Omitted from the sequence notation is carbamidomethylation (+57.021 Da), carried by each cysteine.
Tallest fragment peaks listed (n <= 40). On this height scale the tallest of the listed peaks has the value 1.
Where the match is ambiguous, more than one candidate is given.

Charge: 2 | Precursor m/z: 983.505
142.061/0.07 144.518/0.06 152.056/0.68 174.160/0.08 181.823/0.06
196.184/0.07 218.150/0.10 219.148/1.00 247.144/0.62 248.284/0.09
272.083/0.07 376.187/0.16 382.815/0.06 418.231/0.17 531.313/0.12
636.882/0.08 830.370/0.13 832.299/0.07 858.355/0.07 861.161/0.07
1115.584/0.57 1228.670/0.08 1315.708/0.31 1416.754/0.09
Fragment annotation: 218.150 y2; 219.148 a2; 247.144 b2; 376.187 b3; 418.231 y4; 531.313 y5; 1115.584 y10; 1228.670 y11; 1315.708 y12; 1416.754 y13
Potential peptides:
  FVESSTSIDLDQLLAEAK 0.99
Calculated monoisotopic mass: 1964.9943 Da | Matched intensity: 66% | Bond coverage: 9 of 17 | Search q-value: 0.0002 | Protein: Nuclear anchorage protein 1 (anc-1, Q9N4M4) | Residues: 8366-8383 | Order not shown by the fragments: F1-V2, D9-L13, A15-E16, A17-K18

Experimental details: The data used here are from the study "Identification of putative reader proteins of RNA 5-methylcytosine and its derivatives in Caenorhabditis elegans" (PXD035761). Sample species: Caenorhabditis elegans. Sample details: material: whole worm lysate, RNA bait pulldown; time: gravid adult; medium: NGM plates with E. coli HB101. Digested with trypsin. The instrument was Q Exactive. Fragments with a clear isotope pattern were recalculated as singly charged ions.